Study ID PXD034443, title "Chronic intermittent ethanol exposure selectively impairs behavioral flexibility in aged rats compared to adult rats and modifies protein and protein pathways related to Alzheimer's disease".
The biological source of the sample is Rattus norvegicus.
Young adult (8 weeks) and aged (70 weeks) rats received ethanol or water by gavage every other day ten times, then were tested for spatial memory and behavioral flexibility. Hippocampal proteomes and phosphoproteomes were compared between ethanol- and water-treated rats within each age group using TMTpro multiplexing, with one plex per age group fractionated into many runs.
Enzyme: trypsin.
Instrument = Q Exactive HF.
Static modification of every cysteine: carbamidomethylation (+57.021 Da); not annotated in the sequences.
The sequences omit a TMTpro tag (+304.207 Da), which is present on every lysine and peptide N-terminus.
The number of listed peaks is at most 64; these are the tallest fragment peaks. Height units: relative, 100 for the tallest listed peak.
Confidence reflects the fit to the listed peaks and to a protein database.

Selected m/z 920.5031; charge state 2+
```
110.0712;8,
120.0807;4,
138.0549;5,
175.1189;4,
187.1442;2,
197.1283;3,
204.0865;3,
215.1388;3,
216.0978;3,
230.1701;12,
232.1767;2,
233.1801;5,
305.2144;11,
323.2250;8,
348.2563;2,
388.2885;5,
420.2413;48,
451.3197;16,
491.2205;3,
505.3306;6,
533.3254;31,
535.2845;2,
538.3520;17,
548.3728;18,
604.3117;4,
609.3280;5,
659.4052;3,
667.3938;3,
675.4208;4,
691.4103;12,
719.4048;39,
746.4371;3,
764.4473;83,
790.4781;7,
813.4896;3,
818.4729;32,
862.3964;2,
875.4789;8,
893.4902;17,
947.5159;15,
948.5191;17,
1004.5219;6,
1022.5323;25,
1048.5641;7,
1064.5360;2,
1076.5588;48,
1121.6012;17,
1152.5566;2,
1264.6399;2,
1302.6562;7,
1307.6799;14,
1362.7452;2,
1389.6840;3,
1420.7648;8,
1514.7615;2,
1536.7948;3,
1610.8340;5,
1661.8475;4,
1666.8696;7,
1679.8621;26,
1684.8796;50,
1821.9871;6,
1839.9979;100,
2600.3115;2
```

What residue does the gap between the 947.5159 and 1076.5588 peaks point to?
The residue mass of glutamate (E) is 129.0426, which matches the gap of 129.0429.

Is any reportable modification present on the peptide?
None to report.

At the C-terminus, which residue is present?
Lysine (K).

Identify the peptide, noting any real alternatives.
DIWVEEPESK
Estimated confidence: confident
Could also be: none in contention

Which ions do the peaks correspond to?
1839.9979: prec
764.4473: y4
420.2413: b1
1076.5588: b6
719.4048: b3
818.4729: b4
533.3254: b2
1022.5323: y6
893.4902: y5
538.3520: y2
948.5191: b5+i
1121.6012: y7
451.3197: y1
947.5159: b5
1307.6799: y8
691.4103: a3
305.2144: whole tag
1420.7648: y9
875.4789: y5-H2O
1302.6562: b8
790.4781: a4
1048.5641: a6
1004.5219: y6-H2O
505.3306: a2
667.3938: y3
746.4371: y4-H2O
1389.6840: b9